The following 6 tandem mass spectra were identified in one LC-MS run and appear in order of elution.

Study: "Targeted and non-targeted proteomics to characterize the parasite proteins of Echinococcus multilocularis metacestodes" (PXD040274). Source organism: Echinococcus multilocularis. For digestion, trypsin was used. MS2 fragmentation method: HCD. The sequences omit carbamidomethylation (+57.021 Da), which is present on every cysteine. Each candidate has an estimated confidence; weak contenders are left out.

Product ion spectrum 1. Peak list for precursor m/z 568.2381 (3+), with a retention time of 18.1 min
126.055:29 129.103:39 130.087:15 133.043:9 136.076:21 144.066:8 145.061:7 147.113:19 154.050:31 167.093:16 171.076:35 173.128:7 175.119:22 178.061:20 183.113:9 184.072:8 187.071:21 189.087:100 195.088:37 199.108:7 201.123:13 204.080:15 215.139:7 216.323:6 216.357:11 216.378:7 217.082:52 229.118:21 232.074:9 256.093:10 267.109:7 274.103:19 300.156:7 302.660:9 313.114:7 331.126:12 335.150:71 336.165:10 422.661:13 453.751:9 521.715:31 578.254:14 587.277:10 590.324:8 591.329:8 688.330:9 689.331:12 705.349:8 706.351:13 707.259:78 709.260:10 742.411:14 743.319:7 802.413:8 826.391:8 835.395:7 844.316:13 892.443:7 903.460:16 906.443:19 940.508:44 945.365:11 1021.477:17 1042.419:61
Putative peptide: SEGSGELPTHPCDCR via the M+1 peak
Estimated confidence: high, 99%
Calculated monoisotopic mass: 1700.6883 Da
Bonds covered: 9 of 14
Protein match: Nicotinamide mononucleotide adenylyltransferase (EmuJ_001062300, A0A068YDQ0)
Position in protein: 189-203
Peaks accounted for: 189.087 [a2], 707.259 [y5], 335.150 [y2], 1042.419 [y8], 217.082 [b2], 521.715 [y8(2+)], 175.119 [y1], 187.071 [EG internal], 274.103 [b3], 578.254 [y9(2+)], 422.661 [y6(2+)], 844.316 [y6], 331.126 [EGSG internal], 945.365 [y7], 336.165 [PTH internal], 256.093 [b3-H2O], 133.043 [immonium C(cam)], 743.319 [y13(2+)], 145.061 [GS internal], 199.108 [PT internal], 300.156 [GEL internal]

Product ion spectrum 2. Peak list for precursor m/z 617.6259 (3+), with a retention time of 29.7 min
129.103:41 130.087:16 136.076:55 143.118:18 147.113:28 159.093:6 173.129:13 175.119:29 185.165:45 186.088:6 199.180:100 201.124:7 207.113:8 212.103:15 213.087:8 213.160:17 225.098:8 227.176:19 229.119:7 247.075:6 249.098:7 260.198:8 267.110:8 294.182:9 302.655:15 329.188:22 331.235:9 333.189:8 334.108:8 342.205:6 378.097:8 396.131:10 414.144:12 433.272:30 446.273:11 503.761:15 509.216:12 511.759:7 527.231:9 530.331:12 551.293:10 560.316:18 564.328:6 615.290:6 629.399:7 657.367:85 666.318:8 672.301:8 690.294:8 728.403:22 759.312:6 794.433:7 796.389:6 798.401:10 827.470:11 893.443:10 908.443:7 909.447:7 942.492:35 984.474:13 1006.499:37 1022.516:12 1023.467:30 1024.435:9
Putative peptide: EHM(ox)IYSMDVAPNLASR via the M+1 peak
Estimated confidence: high, 99%
Calculated monoisotopic mass: 1848.8499 Da
Bonds covered: 12 of 15
Protein match: Cytochrome b c1 complex subunit 2 (EmuJ_000091700, A0A087VYA3)
Position in protein: 117-132
Peaks accounted for: 657.367 [y6], 136.076 [immonium Y], 942.492 [y9], 175.119 [y1], 329.188 [y6(2+)], 728.403 [y7], 560.316 [y5], 509.216 [b4-H2O], 414.144 [b3], 827.470 [y8], 446.273 [y4], 396.131 [b3-H2O], 527.231 [b4], 333.189 [y3], 334.108 [SMD internal], 267.110 [b2], 690.294 [b5], 249.098 [b2-H2O], 759.312 [b6-H2O]

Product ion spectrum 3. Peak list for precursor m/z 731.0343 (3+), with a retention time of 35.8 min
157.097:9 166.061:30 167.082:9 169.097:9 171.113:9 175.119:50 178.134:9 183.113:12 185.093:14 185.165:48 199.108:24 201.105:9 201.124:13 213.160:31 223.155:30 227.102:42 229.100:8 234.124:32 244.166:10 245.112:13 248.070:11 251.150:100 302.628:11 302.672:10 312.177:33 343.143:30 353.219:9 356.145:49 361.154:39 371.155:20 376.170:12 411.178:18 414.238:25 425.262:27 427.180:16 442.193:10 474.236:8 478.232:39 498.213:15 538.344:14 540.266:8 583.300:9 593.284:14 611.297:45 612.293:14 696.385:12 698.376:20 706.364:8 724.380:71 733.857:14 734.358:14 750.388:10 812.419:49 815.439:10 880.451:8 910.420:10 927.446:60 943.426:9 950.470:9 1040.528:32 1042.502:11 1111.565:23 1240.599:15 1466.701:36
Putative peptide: LHCSLLPEEALDNCILHR via the M+1 peak
Estimated confidence: high, 99%
Calculated monoisotopic mass: 2189.0721 Da
Bonds covered: 15 of 17
Protein match: Transglutaminase (EmuJ_000765200, A0A068Y6E9)
Position in protein: 499-516
Peaks accounted for: 251.150 [b2], 724.380 [b6], 927.446 [y7], 175.119 [y1], 812.419 [y6], 356.145 [PEE internal], 611.297 [b5], 227.102 [PE internal], 361.154 [CSL internal], 1466.701 [y12], 312.177 [y2], 1040.528 [y8], 223.155 [a2], 343.143 [CSL-H2O internal], 425.262 [y3], 199.108 [PE-CO internal], 1111.565 [y9], 698.376 [y5], 411.178 [b3], 427.180 [PEEA internal], 1240.599 [y10], 498.213 [b4], 538.344 [y4], 612.293 [y10-NH3(2+)], 593.284 [b5-H2O], 734.358 [y12(2+) M+1], 733.857 [y12(2+)], 201.124 [SL internal], 696.385 [a6], 183.113 [SL-H2O internal], 248.070 [CS internal], 910.420 [y7-NH3], 583.300 [a5], 950.470 [b8], 540.266 [b9(2+)], 474.236 [CSLL internal], 706.364 [b6-H2O]

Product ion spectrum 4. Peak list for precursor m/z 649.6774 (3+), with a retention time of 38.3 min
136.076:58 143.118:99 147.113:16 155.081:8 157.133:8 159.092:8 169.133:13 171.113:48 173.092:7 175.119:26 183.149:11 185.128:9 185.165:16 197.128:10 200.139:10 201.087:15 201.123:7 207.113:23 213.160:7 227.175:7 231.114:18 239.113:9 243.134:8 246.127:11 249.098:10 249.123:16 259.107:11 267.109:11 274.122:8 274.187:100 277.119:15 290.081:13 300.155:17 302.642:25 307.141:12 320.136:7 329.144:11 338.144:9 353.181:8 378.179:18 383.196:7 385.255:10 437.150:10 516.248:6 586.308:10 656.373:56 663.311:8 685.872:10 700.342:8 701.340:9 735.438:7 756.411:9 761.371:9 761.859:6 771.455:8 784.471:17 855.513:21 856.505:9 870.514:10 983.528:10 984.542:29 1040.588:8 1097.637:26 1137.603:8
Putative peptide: AVEFECILEAKPIGDVR via the M+1 peak
Estimated confidence: high, 99%
Calculated monoisotopic mass: 1944.9979 Da
Bonds covered: 10 of 16
Protein match: Titin (A0A068YHM8)
Position in protein: 23-39
Peaks accounted for: 274.187 [y2], 143.118 [a2], 656.373 [y6], 171.113 [b2], 984.542 [y9], 175.119 [y1], 1097.637 [y10], 855.513 [y8], 784.471 [y7], 300.155 [b3], 249.123 [EF-CO internal], 277.119 [EF internal], 201.087 [EA internal], 290.081 [EC internal], 259.107 [EF-H2O internal], 246.127 [CI-CO internal], 437.150 [FEC internal], 200.139 [AK internal], 685.872 [y12(2+)], 274.122 [CI internal], 243.134 [LE internal], 227.175 [IL internal], 173.092 [EA-CO internal], 516.248 [ECIL internal]

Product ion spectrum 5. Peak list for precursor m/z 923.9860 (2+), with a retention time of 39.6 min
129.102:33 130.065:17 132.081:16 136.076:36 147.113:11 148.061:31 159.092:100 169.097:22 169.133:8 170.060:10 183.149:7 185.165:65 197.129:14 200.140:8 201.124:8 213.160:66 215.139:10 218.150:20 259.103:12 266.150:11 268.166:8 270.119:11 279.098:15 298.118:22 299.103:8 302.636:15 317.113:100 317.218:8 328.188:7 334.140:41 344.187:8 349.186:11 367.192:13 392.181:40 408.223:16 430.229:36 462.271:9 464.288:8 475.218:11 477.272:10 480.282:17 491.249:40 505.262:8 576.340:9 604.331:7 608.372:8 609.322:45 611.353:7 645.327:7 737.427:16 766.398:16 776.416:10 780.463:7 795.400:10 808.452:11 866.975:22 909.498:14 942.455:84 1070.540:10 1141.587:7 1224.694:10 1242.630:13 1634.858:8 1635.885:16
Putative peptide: VLYDITAKPPATIEWE via the M+1 peak
Estimated confidence: high, 99%
Calculated monoisotopic mass: 1844.9560 Da
Bonds covered: 8 of 15
Protein match: GMP synthase (glutamine-hydrolyzing) (EmuJ_001198000, A0A068XUU5)
Position in protein: 710-725
Peaks accounted for: 159.092 [immonium W], 942.455 [y8], 213.160 [b2], 185.165 [a2], 609.322 [PPATIE internal], 334.140 [y2], 392.181 [LYD internal], 491.249 [b4], 136.076 [immonium Y], 148.061 [y1], 480.282 [PPATI internal], 1242.630 [y11], 266.150 [PPA internal], 1070.540 [y9], 776.416 [b7], 576.340 [a5], 505.262 [LYDI internal], 604.331 [b5], 1141.587 [y10]

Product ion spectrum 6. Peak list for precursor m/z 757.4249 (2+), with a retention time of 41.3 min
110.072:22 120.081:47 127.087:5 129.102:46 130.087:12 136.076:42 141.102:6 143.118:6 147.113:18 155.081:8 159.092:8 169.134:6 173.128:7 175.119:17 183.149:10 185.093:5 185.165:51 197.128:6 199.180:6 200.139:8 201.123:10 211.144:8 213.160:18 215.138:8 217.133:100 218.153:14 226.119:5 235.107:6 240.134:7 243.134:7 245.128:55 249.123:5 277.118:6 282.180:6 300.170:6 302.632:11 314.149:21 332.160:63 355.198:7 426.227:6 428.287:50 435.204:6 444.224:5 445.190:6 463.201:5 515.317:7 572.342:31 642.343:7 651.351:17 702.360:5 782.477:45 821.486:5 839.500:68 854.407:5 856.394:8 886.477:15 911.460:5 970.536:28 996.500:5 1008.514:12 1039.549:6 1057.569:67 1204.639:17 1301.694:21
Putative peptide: VIPFSMGPIGSPLAK
Estimated confidence: high, 99%
Calculated monoisotopic mass: 1512.8374 Da
Bonds covered: 10 of 14
Peaks accounted for: 217.133 [PF-CO internal], 839.500 [y9], 1057.569 [y11], 332.160 [PFS internal], 245.128 [PF internal], 185.165 [a2], 428.287 [y4], 120.081 [immonium F], 129.102 [y1-H2O], 782.477 [y8], 572.342 [y6], 970.536 [y10], 1301.694 [y13], 314.149 [PFS-H2O internal], 147.113 [y1], 213.160 [b2], 1204.639 [y12], 651.351 [y13(2+)], 130.087 [y1-NH3], 201.123 [y2-NH3], 183.149 [IP-CO internal], 211.144 [IP internal], 200.139 [y2-H2O], 155.081 [GP internal], 642.343 [y13-H2O(2+)], 515.317 [y5], 355.198 [PIGS internal], 235.107 [FS internal], 282.180 [PLA internal], 185.093 [SP internal], 821.486 [y9-H2O], 463.201 [PFSM internal], 127.087 [GP-CO internal]